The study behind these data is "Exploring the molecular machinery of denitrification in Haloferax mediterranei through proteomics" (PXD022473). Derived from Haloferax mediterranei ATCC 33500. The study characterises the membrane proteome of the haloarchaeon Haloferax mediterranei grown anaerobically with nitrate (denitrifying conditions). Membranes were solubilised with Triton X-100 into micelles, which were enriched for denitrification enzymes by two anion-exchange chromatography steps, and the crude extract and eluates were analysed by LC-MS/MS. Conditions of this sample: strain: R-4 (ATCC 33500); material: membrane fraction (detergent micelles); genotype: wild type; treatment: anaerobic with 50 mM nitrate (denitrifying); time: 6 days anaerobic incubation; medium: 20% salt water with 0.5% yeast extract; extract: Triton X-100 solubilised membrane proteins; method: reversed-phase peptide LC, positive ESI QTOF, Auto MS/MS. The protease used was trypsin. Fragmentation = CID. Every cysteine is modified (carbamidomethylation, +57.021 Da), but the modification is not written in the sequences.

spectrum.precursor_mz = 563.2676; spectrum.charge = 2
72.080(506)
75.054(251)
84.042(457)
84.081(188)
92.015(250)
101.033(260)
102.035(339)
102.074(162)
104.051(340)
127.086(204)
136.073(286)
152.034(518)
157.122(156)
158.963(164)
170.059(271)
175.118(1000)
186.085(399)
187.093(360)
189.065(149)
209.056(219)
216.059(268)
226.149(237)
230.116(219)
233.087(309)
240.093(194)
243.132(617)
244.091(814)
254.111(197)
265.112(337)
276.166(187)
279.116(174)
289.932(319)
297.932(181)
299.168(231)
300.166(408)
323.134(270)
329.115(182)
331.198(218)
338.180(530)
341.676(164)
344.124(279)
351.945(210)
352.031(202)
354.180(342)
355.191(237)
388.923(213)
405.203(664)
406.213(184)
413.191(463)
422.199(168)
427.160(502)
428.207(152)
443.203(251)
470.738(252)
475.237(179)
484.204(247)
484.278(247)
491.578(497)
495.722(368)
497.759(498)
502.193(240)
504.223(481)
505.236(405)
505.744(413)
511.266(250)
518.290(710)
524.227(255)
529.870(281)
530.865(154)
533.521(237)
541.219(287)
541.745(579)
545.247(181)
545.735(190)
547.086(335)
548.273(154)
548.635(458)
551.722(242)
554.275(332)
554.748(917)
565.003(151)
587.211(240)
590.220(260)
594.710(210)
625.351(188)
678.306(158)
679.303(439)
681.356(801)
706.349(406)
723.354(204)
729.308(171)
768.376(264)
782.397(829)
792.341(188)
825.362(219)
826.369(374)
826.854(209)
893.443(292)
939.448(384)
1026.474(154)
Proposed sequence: [Carbamyl]-GDQTYLETR
Estimated probability: 0.85
Other contenders: something unlisted 0.15
Theoretical neutral mass: 1124.5098 Da
Explained intensity: 23%
Bonds covered: 8 of 8
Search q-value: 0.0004
From protein: DJ-1/PfpI family protein (pfpI, I3R4A3)
Taxon: Haloferax mediterranei
Observed mass: 1124.521 Da
Order not fixed by the main ion series: none
Annotation:
175.118 → y1
276.166 → y2
405.203 → y3
518.290 → y4
681.356 → y5
782.397 → y6
101.033 → b1
216.059 → b2
344.124 → b3
893.443 → y7-NH3
427.160 → b4-H2O
590.220 → b5-H2O
554.748 → parent-NH3 2+
136.073 → imm Y